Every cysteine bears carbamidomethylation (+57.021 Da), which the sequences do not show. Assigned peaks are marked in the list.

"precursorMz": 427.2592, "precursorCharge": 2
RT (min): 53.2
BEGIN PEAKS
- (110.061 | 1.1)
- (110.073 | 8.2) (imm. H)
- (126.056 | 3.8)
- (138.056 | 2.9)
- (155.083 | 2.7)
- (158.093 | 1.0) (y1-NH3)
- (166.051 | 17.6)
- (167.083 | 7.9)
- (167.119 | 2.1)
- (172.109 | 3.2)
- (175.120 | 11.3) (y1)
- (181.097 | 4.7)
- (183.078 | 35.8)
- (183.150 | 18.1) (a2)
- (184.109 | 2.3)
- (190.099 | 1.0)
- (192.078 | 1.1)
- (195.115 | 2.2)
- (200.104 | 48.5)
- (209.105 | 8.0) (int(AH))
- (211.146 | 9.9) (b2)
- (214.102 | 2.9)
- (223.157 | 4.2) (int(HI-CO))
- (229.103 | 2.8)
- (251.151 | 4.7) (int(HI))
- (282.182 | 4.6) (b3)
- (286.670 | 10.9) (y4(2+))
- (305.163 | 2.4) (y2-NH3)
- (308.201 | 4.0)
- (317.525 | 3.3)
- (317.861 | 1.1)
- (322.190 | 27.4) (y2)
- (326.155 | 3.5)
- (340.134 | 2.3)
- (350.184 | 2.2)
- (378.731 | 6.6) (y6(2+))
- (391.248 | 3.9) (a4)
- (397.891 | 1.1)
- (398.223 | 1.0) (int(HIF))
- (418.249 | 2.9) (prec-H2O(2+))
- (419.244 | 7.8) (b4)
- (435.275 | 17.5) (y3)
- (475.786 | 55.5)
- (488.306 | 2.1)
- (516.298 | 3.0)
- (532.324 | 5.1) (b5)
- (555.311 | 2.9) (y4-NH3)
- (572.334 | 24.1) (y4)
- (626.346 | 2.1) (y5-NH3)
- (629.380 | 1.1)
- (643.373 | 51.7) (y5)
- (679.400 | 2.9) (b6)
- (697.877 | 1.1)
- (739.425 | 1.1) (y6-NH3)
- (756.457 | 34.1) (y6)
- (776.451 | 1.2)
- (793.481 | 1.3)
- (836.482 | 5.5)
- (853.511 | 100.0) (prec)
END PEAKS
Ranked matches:
1. PLAHIFR (confidence 99%)
Modifications: none | Chemical formula: C41H64N12O8 | Monoisotopic mass: 852.4970 Da | Bond coverage: 6 of 6 | Source protein: Guanine deaminase (GDA, Q9Y2T3) | Protein positions: 8-14 | Protein's organism: Homo sapiens | Stretches of unproven order: none

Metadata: Sample source (organism): Homo sapiens. Peptide fragmentation: HCD.